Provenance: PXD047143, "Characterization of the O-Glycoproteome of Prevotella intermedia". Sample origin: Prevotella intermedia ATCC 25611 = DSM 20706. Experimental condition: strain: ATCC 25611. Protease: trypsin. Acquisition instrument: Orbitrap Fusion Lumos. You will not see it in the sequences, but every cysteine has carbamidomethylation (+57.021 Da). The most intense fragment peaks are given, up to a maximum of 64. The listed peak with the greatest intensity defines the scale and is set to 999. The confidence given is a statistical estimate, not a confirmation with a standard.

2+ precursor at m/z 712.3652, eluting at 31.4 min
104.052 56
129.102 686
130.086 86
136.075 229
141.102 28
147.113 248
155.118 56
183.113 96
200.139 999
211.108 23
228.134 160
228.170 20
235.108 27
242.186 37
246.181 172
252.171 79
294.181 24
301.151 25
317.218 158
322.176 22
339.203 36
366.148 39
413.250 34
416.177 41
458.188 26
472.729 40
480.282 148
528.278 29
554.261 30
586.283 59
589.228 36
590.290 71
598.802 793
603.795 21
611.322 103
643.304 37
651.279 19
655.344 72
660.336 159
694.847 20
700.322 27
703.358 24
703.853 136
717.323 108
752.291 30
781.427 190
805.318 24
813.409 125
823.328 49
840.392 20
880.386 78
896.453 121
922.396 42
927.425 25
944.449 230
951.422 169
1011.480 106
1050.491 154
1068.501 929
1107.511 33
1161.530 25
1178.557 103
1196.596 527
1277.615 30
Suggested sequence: NIKGDDGLMYAVK (secure)
Formula: C62H102N16O20S | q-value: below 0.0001 | Order not shown by the fragments: none
Annotation: 200.139 a2; 1068.501 y10; 598.802 y11^2; 129.102 y1-H2O; 1196.596 y11; 147.113 y1; 944.449 b9; 136.075 imm Y; 781.427 y7; 246.181 y2; 228.134 b2; 317.218 y3; 1050.491 y10-H2O; 480.282 y4; 703.853 precursor-NH3^2; 813.409 b8; 896.453 y8; 1011.480 y9; 1178.557 b11; 611.322 y5; 130.086 y1-NH3; 655.344 y12^2; 590.290 y11-NH3^2; 104.052 imm M; 416.177 internal KGDD; 472.729 b9^2; 366.148 internal MYA; 643.304 b6; 242.186 internal IK; 339.203 b3-NH3; 413.250 b4; 1107.511 b10; 1277.615 b12; 554.261 b10^2; 528.278 b5; 235.108 internal YA; 700.322 b7; 301.151 internal KGD; 927.425 b9-NH3; 1161.530 b11-NH3; 703.358 precursor-H2O^2; 211.108 b2-NH3; 228.170 y2-H2O